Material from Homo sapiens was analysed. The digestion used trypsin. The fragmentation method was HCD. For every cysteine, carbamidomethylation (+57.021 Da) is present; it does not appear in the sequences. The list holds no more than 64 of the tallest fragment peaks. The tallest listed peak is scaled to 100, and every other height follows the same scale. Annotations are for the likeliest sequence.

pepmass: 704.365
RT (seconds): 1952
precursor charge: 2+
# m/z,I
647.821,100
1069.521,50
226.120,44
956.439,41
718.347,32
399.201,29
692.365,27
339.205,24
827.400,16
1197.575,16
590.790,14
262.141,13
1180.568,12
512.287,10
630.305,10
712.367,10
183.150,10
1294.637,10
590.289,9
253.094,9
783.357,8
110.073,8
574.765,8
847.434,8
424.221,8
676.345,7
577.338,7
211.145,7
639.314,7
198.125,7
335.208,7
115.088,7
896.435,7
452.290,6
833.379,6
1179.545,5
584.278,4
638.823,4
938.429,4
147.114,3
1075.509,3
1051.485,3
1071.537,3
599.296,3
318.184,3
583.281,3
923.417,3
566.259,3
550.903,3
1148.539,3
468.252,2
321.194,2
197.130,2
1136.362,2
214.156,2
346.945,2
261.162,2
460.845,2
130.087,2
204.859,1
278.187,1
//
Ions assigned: 147.11 (y1 +K), 262.14 (y2 +N[+0.9840]), 399.20 (y3 +H), 512.29 (y4 +I), 712.37 (y6 +AE), 827.40 (y7 +D), 956.44 (y8 +E), 1069.52 (y9 +I), 1197.58 (y10 +Q), 599.30 (y10^2+), 1294.64 (y11 +P), 647.82 (y11^2+), 211.15 (b2 +IP), 339.21 (b3 +Q), 452.29 (b4 +I), 896.44 (b8), 130.09 (y1-17), 938.43 (y8-18), 590.29 (y10-18^2+), 638.82 (y11-18^2+), 639.31 (y11-17^2+), 321.19 (b3-18), 183.15 (a2), 198.13 (internal PQ-28), 226.12 (internal PQ), 253.09 (internal HN[+0.9840]), 468.25 (internal PQIE), 110.07 (imm. H)
Peptide candidates:
1. IPQIEDAEIHN[+0.9840]K (almost certain)
Calculated mass: 1406.7042 Da; Share of listed intensity explained: 68%; Protein match: Sushi domain-containing protein 4 (SUSD4, Q5VX71); Taxon: Homo sapiens; Order not shown by the fragments: A7-E8